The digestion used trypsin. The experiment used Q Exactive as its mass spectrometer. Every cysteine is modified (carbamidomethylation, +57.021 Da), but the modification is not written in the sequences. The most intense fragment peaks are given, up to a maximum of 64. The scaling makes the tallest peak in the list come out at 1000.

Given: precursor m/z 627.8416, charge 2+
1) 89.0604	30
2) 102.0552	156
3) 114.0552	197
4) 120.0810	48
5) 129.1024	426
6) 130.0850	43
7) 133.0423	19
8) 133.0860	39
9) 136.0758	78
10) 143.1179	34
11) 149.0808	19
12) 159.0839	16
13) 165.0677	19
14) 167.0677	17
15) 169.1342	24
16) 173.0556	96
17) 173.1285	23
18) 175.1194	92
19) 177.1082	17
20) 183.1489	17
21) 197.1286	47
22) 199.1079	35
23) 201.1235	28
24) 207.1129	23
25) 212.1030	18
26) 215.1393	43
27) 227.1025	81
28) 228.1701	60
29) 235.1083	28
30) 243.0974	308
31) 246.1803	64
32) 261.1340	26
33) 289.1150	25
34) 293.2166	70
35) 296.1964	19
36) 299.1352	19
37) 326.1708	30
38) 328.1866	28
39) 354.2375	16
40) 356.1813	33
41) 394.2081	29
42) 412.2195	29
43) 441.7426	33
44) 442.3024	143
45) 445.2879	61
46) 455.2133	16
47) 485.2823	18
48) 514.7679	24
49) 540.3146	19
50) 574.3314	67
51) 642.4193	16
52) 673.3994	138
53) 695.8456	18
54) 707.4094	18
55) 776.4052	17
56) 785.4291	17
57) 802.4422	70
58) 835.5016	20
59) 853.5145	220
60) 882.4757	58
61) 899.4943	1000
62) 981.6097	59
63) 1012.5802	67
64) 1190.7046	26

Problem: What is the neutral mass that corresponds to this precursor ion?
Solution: Evaluating 2 × (m/z − 1.00728) gives 1253.669 Da.

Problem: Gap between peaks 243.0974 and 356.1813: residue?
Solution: Gap of 113.0839 observed, consistent with residue mass 113.0841 for leucine or isoleucine (L/I).

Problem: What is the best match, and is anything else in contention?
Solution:
1. (ac)-AELPEVEAAKR, 90%

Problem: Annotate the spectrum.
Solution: y8 899.4943 | b2 243.0974 | b1 114.0552 | imm(E) 102.0552 | y6 673.3994 | y1 175.1194 | int PE 227.1025 | y7 802.4422 | y5 574.3314 | y9 1012.5802 | y4 445.2879 | y8-NH3 882.4757 | int PE-CO 199.1079 | y8-NH3^2+ 441.7426 | b3 356.1813 | int PEV 326.1708 | a3 328.1866 | int PEVE 455.2133

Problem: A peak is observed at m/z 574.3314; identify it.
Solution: Ion: y5. m/z: 574.3314. Corresponds to the last 5 residues (EAAKR), charge 1+.

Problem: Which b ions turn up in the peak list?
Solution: b1, b2 and b3.

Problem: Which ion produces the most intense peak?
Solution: The peak at m/z 899.4943 is assigned to y8, which represents the last 8 residues (PEVEAAKR), charge 1+.

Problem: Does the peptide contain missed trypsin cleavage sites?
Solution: 1 altogether: after K10.